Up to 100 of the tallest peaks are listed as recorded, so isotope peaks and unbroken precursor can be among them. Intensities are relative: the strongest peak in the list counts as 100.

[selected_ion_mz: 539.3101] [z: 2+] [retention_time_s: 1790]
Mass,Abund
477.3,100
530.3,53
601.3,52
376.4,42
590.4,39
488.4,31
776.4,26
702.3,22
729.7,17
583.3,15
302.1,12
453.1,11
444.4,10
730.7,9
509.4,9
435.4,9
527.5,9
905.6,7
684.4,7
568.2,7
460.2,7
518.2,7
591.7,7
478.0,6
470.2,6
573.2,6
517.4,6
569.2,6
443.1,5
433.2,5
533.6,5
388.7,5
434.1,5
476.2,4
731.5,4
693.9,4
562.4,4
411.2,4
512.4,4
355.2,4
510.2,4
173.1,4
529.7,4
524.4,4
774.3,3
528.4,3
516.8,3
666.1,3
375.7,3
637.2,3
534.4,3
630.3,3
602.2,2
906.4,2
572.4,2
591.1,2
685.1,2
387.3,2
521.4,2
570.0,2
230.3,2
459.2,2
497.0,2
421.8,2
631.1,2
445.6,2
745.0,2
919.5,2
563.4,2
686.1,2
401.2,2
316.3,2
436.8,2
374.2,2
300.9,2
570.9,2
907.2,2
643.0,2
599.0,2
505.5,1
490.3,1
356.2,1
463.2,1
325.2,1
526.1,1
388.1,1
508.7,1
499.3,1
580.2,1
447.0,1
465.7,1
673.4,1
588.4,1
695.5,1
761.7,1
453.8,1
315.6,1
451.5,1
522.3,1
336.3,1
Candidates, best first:
  TAEWLTK(+229.16) 95%
Formula: C47[13C]4H81N10[15N]O14; Calculated monoisotopic mass: 1076.6069 Da; Error: -1.2 ppm; Intensity explained: 62%; Cleavages seen: 5 of 6; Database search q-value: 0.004; Order not fixed by the main ion series: T1-A2
Assignments: 477.3 y2, 530.3 precursor-H2O++, 601.3 b5, 376.4 y1, 590.4 y3, 488.4 b4, 776.4 y4, 702.3 b6, 583.3 b5-H2O, 302.1 b3, 453.1 y5++, 444.4 y5-H2O++, 905.6 y5, 684.4 b6-H2O, 470.2 b4-H2O, 173.1 b2, 602.2 b5 M+1, 572.4 y3-H2O

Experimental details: Organisms in this study: Homo sapiens and Mus musculus. Digestion enzyme: trypsin. How were the ions fragmented? By CID. Fragments were measured at unit resolution, so match them within 0.5 m/z.